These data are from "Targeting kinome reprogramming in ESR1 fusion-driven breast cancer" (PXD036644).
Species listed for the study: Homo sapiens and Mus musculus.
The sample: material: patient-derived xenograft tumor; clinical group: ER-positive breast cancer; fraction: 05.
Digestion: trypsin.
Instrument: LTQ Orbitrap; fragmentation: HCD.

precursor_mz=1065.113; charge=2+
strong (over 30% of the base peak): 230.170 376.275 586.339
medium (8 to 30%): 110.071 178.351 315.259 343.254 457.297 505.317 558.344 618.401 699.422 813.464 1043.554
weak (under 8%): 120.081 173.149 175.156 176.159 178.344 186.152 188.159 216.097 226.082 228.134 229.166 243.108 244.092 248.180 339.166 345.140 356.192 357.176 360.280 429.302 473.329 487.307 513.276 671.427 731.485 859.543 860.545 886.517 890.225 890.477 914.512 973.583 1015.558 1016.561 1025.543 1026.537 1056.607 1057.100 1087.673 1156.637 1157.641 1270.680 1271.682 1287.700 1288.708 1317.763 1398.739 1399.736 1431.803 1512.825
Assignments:
376.275 → y1 +K[TMT6plex]
505.317 → y2 +E
618.401 → y3 +I
731.485 → y4 +L
859.543 → y5 +Q
973.583 → y6 +N
343.254 → b1 +[TMT6plex]-I
457.297 → b2 +N
586.339 → b3 +E
699.422 → b4 +I
813.464 → b5 +N
914.512 → b6 +T
1043.554 → b7 +E
1156.637 → b8 +I
1270.680 → b9 +N
1398.739 → b10 +Q
487.307 → y2-H2O
1025.543 → b7-H2O
1026.537 → b7-NH3
315.259 → a1
429.302 → a2
558.344 → a3
671.427 → a4
886.517 → a6
1015.558 → a7
1056.607 → precursor-NH3++
216.097 → NT internal
226.082 → NE-H2O internal
228.134 → IN internal
243.108 → NQ internal
244.092 → NE internal
339.166 → NEI-H2O internal
345.140 → NTE internal
356.192 → INQ internal
357.176 → NEI internal
230.170 → cleaved tag
1016.561 → a7 isotope
1057.100 → precursor-NH3++ isotope
1157.641 → b8 isotope
1399.736 → b10 isotope
Best hit: [TMT6plex]-INEINTEINQLIEK[TMT6plex]
Assignment confidence: 0.99
Calculated monoisotopic mass: 2128.2145 Da
Intensity explained: 80%
Bonds covered: 13 of 13
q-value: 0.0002
Protein match: Intraflagellar transport protein 81 homolog (IFT81, Q8WYA0)
Position in protein: 316-329
Stretches of unproven order: none